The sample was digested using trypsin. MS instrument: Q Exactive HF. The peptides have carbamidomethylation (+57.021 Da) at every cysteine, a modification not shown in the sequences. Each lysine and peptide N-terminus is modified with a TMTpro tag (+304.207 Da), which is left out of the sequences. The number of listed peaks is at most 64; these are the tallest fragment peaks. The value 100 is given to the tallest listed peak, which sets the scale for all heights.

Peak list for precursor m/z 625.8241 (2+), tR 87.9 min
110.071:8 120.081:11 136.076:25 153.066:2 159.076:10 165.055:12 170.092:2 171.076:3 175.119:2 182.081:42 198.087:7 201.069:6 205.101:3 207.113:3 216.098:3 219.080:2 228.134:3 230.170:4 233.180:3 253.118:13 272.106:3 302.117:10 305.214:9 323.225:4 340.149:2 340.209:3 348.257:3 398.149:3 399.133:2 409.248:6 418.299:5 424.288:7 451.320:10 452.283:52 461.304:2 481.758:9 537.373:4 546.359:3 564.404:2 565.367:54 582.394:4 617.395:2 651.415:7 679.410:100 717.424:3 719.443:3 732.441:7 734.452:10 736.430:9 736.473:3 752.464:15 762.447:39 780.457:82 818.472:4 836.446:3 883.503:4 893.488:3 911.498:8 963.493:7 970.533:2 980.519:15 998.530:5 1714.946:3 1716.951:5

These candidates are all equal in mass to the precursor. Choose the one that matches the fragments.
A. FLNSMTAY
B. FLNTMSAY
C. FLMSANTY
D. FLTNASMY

FLNTMSAY, listed as B.

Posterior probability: 0.99
Explained peaks:
| m/z | ion |
|---|---|
| 120.081 | F immonium |
| 136.076 | Y immonium |
| 159.076 | internal-SA |
| 182.081 | y1 |
| 198.087 | internal-NT-H2O |
| 201.069 | internal-MS-H2O |
| 216.098 | internal-NT |
| 219.080 | internal-MS |
| 228.134 | internal-LN |
| 253.118 | y2 |
| 305.214 | whole tag |
| 340.149 | y3 |
| 424.288 | a1 |
| 452.283 | b1 |
| 537.373 | a2 |
| 565.367 | b2 |
| 651.415 | a3 |
| 679.410 | b3 |
| 752.464 | a4 |
| 762.447 | b4-H2O |
| 780.457 | b4 |
| 883.503 | a5 |
| 893.488 | b5-H2O |
| 911.498 | b5 |
| 970.533 | a6 |
| 980.519 | b6-H2O |
| 998.530 | b6 |